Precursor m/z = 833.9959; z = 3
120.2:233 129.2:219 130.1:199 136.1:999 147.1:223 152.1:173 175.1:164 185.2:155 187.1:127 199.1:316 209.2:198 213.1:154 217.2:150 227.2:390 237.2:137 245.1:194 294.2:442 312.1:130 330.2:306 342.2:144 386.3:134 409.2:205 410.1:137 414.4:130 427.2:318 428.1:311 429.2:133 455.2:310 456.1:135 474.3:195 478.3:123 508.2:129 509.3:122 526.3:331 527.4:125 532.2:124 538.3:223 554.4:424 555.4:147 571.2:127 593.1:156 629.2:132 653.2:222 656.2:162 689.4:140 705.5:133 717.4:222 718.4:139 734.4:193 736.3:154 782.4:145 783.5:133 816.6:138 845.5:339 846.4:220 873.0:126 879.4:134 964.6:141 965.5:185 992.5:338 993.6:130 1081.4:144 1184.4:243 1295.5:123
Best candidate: FGIHVYQFPECDS[+79.9663]DEDEDFK
Probability: 99%
PTMs: phosphorylation on S13
Precursor mass error: +1.8 ppm
Protein: Septin-5 (Septin5, Q9Z2Q6)
Neutral mass: 2498.966 Da
Fragment matches:
120.2 233 ?
129.2 219 ?
130.1 199 ?
136.1 999 imm(Y)
147.1 223 y1
152.1 173 ?
175.1 164 ?
185.2 155 ?
187.1 127 b2-H2O
199.1 316 ?
209.2 198 ?
213.1 154 ?
217.2 150 ?
227.2 390 ?
237.2 137 ?
245.1 194 ?
294.2 442 y2
312.1 130 ?
330.2 306 ?
342.2 144 ?
386.3 134 ?
409.2 205 y3
410.1 137 ?
414.4 130 ?
427.2 318 a4
428.1 311 ?
429.2 133 ?
455.2 310 b4
456.1 135 ?
474.3 195 ?
478.3 123 ?
508.2 129 ?
509.3 122 ?
526.3 331 a5
527.4 125 ?
532.2 124 ?
538.3 223 y4
554.4 424 b5
555.4 147 b5 iso1
571.2 127 ?
593.1 156 ?
629.2 132 ?
653.2 222 y5
656.2 162 ?
689.4 140 a6
705.5 133 ?
717.4 222 b6
718.4 139 ?
734.4 193 ?
736.3 154 ?
782.4 145 y6
783.5 133 ?
816.6 138 ?
845.5 339 b7
846.4 220 b7 iso1
873.0 126 ?
879.4 134 ?
964.6 141 ?
965.5 185 ?
992.5 338 b8
993.6 130 b8 iso1
1081.4 144 y9-H3PO4
1184.4 243 y10-H3PO4
1295.5 123 ?

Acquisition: In terms of species, the sample is from Mus musculus. MS instrument: Orbitrap Fusion Lumos. Expect fragment mass errors of up to 0.5 m/z.